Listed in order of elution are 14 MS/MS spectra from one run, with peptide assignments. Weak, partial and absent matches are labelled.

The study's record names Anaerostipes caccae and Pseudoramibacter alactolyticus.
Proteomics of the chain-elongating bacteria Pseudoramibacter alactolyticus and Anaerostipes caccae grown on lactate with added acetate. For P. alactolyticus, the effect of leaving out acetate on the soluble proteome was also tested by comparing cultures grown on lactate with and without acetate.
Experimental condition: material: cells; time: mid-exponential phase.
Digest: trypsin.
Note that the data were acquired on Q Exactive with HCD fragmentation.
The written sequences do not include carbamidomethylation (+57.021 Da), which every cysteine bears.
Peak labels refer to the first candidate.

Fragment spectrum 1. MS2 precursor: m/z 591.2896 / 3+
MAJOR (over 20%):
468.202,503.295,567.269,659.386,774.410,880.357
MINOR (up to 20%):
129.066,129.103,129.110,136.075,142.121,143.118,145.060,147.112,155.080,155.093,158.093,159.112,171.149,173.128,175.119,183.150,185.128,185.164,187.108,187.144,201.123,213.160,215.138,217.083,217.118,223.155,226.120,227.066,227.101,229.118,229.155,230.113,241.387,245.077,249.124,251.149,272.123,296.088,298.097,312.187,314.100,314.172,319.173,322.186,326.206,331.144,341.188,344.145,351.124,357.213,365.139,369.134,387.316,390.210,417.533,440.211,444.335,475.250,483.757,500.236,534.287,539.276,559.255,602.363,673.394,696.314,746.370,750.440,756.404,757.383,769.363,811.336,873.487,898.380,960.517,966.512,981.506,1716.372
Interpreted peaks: int(AG) at 129.066, int(GS) at 145.060, y1-NH3 at 158.093, int(SV-CO) at 159.112, y1 at 175.119, int(LA) at 185.128, int(VL-CO) at 185.164, int(SV) at 187.108, int(VE-CO) at 201.123, int(VL) at 213.160, int(ED-CO) at 217.083, int(ED-H2O) at 227.066, int(VE) at 229.118, int(ED) at 245.077, int(VN[Deamidated]G) at 272.123, b2 at 298.097, y3 at 319.173, int(CAV) at 331.144, int(VED) at 344.145, b3-H2O at 351.124, b3 at 369.134, y4 at 390.210, a4 at 440.211, b4 at 468.202, y5 at 503.295, a5 at 539.276, b5 at 567.269, y6 at 602.363, y7 at 659.386, b6 at 696.314, y8-H2O at 756.404, y8-NH3 at 757.383, y8 at 774.410, b7 at 811.336, y9 at 873.487, b8-H2O at 880.357, b8 at 898.380, y10 at 960.517
Candidate sequences:
1) HCAVVEDSVN[Deamidated]GVLAGSR with an M+1 precursor (90%)
Calculated mass: 1769.8366 Da; Organism: Anaerostipes caccae; Observed mass: 1770.847 Da (M+1 peak)

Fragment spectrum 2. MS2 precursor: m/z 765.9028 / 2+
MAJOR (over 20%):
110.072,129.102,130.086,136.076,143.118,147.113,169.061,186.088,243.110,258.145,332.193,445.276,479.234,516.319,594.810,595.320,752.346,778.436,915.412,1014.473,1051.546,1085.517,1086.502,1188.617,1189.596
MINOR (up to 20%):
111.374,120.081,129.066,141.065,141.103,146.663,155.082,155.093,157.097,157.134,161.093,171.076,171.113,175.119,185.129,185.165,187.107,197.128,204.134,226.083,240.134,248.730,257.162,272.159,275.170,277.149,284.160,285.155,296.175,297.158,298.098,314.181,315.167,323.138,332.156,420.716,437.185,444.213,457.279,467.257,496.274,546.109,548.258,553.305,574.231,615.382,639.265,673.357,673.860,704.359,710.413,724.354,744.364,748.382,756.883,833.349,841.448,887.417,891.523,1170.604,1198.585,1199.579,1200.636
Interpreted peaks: imm H at 110.072, y1-H2O at 129.102, y1-NH3 at 130.086, imm Y at 136.076, int(VA-CO) at 143.118, y1 at 147.113, int(GV) at 157.097, int(AI-CO) at 157.134, b2-NH3 at 169.061, int(VA) at 171.113, int(AI) at 185.129, b2 at 186.088, b3-NH3 at 226.083, b3 at 243.110, y2-H2O at 257.162, y2-NH3 at 258.145, y2 at 275.170, int(QGV) at 285.155, int(HC) at 298.098, y3-H2O at 314.181, y3-NH3 at 315.167, y3 at 332.193, int(CIY) at 437.185, y4 at 445.276, b5 at 479.234, y5 at 516.319, y10 2+ at 594.810, y6 at 615.382, b6 at 639.265, a7 at 724.354, b7 at 752.346, precursor-NH3 2+ at 756.883, y7 at 778.436, a8 at 887.417, y8 at 891.523, b8 at 915.412, b9 at 1014.473, y9 at 1051.546, b10 at 1085.517, a11 at 1170.604, y10 at 1188.617, b11 at 1198.585, b11 iso1 at 1199.579
Candidate sequences:
1) GQGVHCIYVAIGQK with an M+1 precursor (99%)
Calculated mass: 1528.7820 Da; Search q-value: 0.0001; Organism: Anaerostipes caccae; Observed mass: 1529.791 Da (M+1 peak)

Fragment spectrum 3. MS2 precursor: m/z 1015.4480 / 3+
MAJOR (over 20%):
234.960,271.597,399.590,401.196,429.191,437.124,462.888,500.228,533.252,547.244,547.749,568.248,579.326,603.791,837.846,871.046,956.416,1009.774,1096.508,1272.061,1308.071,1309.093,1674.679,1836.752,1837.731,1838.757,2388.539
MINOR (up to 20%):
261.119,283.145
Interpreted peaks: a4 at 401.196, b4 at 429.191, b5 at 500.228, b11 2+ at 547.244, b11 2+ iso1 at 547.749, y4 at 579.326, b12 2+ at 603.791, b10 at 956.416, y8 at 1096.508, y21 2+ at 1272.061, y14 at 1836.752
Candidate sequences:
1) SFGHAGDGNLHIYTCSNDMQEEEFRK with an M+2 precursor (50%)
2) SFGHAGDGNLHIYTCSN[Deamidated]DMQEEEFRK with an M+1 precursor (40%)
A deamidated peptide is hard to tell from a heavier isotope of the unmodified one.
Organism: Anaerostipes caccae; Observed mass: 3043.322 Da (M+2 peak)

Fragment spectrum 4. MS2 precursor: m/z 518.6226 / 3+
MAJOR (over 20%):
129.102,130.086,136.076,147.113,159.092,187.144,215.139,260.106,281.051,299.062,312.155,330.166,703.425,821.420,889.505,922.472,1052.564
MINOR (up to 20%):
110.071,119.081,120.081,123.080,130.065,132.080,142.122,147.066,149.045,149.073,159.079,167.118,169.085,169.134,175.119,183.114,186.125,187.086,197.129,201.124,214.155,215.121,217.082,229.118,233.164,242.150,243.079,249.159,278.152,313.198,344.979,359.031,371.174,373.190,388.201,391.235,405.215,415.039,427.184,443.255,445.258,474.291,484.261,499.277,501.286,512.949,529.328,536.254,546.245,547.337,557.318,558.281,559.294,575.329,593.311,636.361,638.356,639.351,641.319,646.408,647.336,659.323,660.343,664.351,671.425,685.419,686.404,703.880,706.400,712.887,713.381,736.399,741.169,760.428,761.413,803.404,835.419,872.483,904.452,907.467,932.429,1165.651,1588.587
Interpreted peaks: imm F at 120.081, y1-H2O at 129.102, y1-NH3 at 130.086, imm Y at 136.076, y1 at 147.113, imm W at 159.092, int(GVR) at 313.198, b3-NH3 at 371.174, int(MQL) at 373.190, b3 at 388.201, y3 at 391.235, int(QLY) at 405.215, y7 2+ at 445.258, b4-NH3 at 484.261, int(WGVR) at 499.277, b4 at 501.286, y4-H2O at 529.328, int(MQLY) at 536.254, y4 at 547.337, y5 at 646.408, b5 at 664.351, y6-NH3 at 686.404, y6 at 703.425, b11 2+ at 703.880, y11 2+ at 712.887, y7-NH3 at 872.483, y7 at 889.505, y8 at 1052.564, y9 at 1165.651
Candidate sequences:
1) KMQLYWGVRPFK with an M+1 precursor (99%)
Calculated mass: 1551.8384 Da; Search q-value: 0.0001; Organism: Anaerostipes caccae; Observed mass: 1552.846 Da (M+1 peak)

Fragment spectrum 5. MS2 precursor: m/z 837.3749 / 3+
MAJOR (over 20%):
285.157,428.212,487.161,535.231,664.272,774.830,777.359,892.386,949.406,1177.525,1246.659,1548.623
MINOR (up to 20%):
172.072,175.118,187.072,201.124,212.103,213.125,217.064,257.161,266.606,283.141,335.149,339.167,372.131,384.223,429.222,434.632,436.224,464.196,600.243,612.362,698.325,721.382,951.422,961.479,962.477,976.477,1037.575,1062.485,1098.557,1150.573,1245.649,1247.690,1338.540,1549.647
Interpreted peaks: b2 at 172.072, y1 at 175.118, int(PN) at 212.103, a3 at 257.161, b3 at 285.157, y2 at 335.149, b4 at 384.223, y3 at 464.196, int(PNCD) at 487.161, y4 at 535.231, int(PNCDL) at 600.243, y5 at 664.272, y13 2+ at 774.830, y6 at 777.359, y7 at 892.386, y8 at 949.406, b9 at 961.479, b9 iso1 at 962.477, y9 at 1062.485, y10 at 1177.525, y13 at 1548.623
Candidate sequences:
1) GNIVNSVNYPNCDLGDIEAECR with an M+1 precursor (90%)
Calculated mass: 2508.1009 Da; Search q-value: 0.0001; Organism: Anaerostipes caccae; Observed mass: 2509.103 Da (M+1 peak)

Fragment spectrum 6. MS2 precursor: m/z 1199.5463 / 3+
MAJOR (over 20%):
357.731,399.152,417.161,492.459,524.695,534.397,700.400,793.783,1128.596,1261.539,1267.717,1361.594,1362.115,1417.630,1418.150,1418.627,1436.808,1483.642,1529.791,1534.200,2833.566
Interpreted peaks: b4-H2O at 399.152, b4 at 417.161, y6 at 700.400, y11 at 1128.596, y22 2+ at 1261.539, y24 2+ at 1361.594, y25 2+ at 1418.150, b13-H2O at 1418.627, y26 2+ at 1483.642, y14 at 1529.791, y27 2+ at 1534.200
Candidate sequences:
1) ADTEITMLSLDDMDDR[Deamidated]DETHYGLNGSPTQVQK (20%)
2) ADTEITMLSLDDMDDRDETHYGLN[Deamidated]GSPTQVQK (15%)
The site of the modification is ambiguous.
Observed mass: 3595.617 Da

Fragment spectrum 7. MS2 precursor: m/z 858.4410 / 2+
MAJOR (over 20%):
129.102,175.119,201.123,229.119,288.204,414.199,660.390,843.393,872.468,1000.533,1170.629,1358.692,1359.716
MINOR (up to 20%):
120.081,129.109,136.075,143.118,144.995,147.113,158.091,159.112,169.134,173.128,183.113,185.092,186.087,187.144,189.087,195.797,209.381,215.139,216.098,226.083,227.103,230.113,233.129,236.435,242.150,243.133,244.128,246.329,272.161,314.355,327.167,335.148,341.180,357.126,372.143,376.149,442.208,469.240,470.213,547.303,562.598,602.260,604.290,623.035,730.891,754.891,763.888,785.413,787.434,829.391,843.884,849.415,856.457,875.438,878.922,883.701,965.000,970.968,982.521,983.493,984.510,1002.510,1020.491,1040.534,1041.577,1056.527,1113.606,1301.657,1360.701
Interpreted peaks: y1-NH3 at 158.091, y1 at 175.119, int(QG) at 186.087, a2 at 201.123, b2 at 229.119, int(LQ) at 242.150, y2 at 335.148, b4 at 414.199, y4 at 547.303, b6 at 602.260, y5 at 660.390, b8 at 843.393, precursor-NH3 2+ at 849.415, y7 at 872.468, y8-H2O at 982.521, y8-NH3 at 983.493, y8 at 1000.533, y9 at 1113.606, y10 at 1170.629, y11 at 1301.657, y12 at 1358.692
Candidate sequences:
1) DLQGMGIQPDILVCR with an M+1 precursor (99%)
Calculated mass: 1713.8542 Da; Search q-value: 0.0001; Organism: Anaerostipes caccae; Observed mass: 1714.867 Da (M+1 peak)

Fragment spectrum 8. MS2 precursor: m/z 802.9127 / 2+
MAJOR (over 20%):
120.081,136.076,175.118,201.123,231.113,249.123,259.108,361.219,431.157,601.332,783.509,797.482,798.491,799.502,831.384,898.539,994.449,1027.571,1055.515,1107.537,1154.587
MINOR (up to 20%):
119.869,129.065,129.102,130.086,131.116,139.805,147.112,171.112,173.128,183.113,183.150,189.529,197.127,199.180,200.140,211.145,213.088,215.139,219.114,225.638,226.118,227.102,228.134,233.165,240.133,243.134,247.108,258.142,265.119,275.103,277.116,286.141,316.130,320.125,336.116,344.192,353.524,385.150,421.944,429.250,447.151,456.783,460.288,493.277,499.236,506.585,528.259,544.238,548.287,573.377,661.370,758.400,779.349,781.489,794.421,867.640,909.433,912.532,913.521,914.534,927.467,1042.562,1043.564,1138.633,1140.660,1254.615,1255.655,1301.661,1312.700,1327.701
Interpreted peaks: imm F at 120.081, y1 at 175.118, a2 at 249.123, b2-H2O at 259.108, b2 at 277.116, int(GDL) at 286.141, b3-H2O at 316.130, int(FGD) at 320.125, y3-NH3 at 344.192, y3 at 361.219, b4-H2O at 431.157, y4 at 460.288, b5-H2O at 544.238, y5 at 573.377, y7-H2O at 781.489, y7 at 799.502, y8 at 914.534, y9 at 1043.564, y10-H2O at 1138.633
Candidate sequences:
1) EFGDLEDP[Oxidation]LLVSVR (55%)
Observed mass: 1603.811 Da

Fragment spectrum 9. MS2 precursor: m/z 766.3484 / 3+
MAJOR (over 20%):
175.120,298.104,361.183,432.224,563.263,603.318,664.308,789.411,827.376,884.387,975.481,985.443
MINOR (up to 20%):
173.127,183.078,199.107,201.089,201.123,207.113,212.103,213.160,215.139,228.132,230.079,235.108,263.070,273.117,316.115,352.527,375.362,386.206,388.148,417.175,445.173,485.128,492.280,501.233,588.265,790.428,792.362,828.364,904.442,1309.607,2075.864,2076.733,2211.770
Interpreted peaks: int(SI-CO) at 173.127, y1 at 175.120, b2-H2O at 183.078, b2 at 201.089, int(SI) at 201.123, int(FS-CO) at 207.113, int(LT) at 215.139, int(ND) at 230.079, int(FS) at 235.108, y2-NH3 at 273.117, b3-H2O at 298.104, b3 at 316.115, y3 at 361.183, int(IGTN) at 386.206, int(GTND) at 388.148, y4 at 432.224, b4-H2O at 445.173, y5 at 563.263, y6 at 664.308, b7-H2O at 792.362, y7 at 827.376, y8 at 884.387, y9 at 985.443, y12-H2O at 1309.607
Candidate sequences:
1) EADFFSIGTNDLTGYTMAADR with an M+2 precursor (95%)
Calculated mass: 2294.0161 Da; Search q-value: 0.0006; Organism: Anaerostipes caccae; Observed mass: 2296.023 Da (M+2 peak)

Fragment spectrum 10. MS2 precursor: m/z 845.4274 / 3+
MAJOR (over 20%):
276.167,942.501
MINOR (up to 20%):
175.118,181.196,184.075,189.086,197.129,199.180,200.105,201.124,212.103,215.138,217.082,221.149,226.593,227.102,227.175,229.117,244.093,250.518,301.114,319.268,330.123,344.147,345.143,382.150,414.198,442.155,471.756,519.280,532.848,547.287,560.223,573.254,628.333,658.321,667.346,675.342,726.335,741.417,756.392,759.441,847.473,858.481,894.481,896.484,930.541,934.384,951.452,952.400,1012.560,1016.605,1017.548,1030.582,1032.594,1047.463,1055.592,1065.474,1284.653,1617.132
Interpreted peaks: y1 at 175.118, a2 at 189.086, int(LI-CO) at 199.180, int(DL-CO) at 201.124, b2 at 217.082, int(LI) at 227.175, int(DL) at 229.117, int(QD) at 244.093, y2 at 276.167, int(AND) at 301.114, b3 at 345.143, int(IAND) at 414.198, b4-H2O at 442.155, y9 2+ at 471.756, y5 at 547.287, b5 at 573.254, y6-NH3 at 658.321, y6 at 675.342, b8-H2O at 934.384, y9 at 942.501, b8 at 952.400, b9-H2O at 1047.463, y10 at 1055.592, b9 at 1065.474, y12 at 1284.653
Candidate sequences:
1) SEQDLESYLIANDIPGIQGVDTR with an M+1 precursor (90%)
Calculated mass: 2532.2344 Da; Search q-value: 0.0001; Organism: Anaerostipes caccae; Observed mass: 2533.260 Da (M+1 peak)

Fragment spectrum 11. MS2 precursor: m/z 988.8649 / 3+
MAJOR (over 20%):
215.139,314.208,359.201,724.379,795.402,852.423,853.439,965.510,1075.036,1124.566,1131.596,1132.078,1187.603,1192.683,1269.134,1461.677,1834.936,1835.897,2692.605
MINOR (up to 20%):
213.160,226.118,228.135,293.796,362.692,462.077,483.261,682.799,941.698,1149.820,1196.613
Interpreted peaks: int(IV) at 213.160, b2 at 215.139, int(LN) at 228.135, b3 at 314.208, y3 at 359.201, y6 2+ at 362.692, y9 2+ at 483.261, y6 at 724.379, y7 at 795.402, y8 at 852.423, y9 at 965.510, y20 2+ at 1075.036, y21 2+ at 1131.596, y23 2+ at 1269.134, y17 at 1834.936
Candidate sequences:
1) TIVLFQIGEKPMEDGLNILGAHIDSPR with an M+1 precursor (90%)
Calculated mass: 2962.5586 Da; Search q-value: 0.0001; Organism: Anaerostipes caccae; Observed mass: 2963.573 Da (M+1 peak)

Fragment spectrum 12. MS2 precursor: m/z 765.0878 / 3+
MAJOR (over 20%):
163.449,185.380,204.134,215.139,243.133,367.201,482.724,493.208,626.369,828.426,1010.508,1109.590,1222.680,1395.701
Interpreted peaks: y2 at 204.134, a2 at 215.139, b2 at 243.133, y3 at 367.201, y9 at 1010.508, y10 at 1109.590, y11 at 1222.680
Candidate sequences:
1) ELAASGVTELVLVAQETTLYGK with an M+1 precursor (90%)
Calculated mass: 2291.2260 Da; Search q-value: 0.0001; Organism: Anaerostipes caccae; Observed mass: 2292.242 Da (M+1 peak)

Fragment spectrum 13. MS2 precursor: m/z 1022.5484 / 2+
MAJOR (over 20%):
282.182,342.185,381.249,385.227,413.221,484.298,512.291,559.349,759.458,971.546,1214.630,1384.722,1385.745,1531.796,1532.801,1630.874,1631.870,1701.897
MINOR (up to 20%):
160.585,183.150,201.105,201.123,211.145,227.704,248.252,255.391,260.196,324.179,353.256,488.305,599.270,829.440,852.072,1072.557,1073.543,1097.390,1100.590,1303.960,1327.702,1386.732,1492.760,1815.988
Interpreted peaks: int(PL-CO) at 183.150, a2 at 201.105, int(SI) at 201.123, int(PL) at 211.145, y2 at 260.196, int(PLA) at 282.182, b3-H2O at 324.179, b3 at 342.185, int(PLAV) at 381.249, a4 at 385.227, b4 at 413.221, a5 at 484.298, y4 at 488.305, b5 at 512.291, y5 at 559.349, int(PDSIAD) at 599.270, y7 at 759.458, y9 at 971.546, b10 at 1072.557, y10 at 1100.590, y11 at 1214.630, y12 at 1327.702, y13 at 1384.722, y14 at 1531.796, y14 iso1 at 1532.801, y15 at 1630.874, y15 iso1 at 1631.870, y16 at 1701.897
Candidate sequences:
1) MPLAVFGLNEPDSIADLLK with an M+1 precursor (99%)
Calculated mass: 2042.0758 Da; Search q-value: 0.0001; Organism: Anaerostipes caccae; Observed mass: 2043.082 Da (M+1 peak)

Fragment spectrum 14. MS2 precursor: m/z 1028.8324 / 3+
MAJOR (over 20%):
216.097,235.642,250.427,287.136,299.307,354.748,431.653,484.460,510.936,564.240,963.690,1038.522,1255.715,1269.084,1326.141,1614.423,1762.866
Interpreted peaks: b2 at 216.097, b3 at 287.136, y18 2+ at 1038.522, y23 2+ at 1326.141, y15 at 1762.866
Candidate sequences:
1) TNAFLDEFAEALSQ[Deamidated]CDHVIITDIYAAR (45%)
Observed mass: 3083.475 Da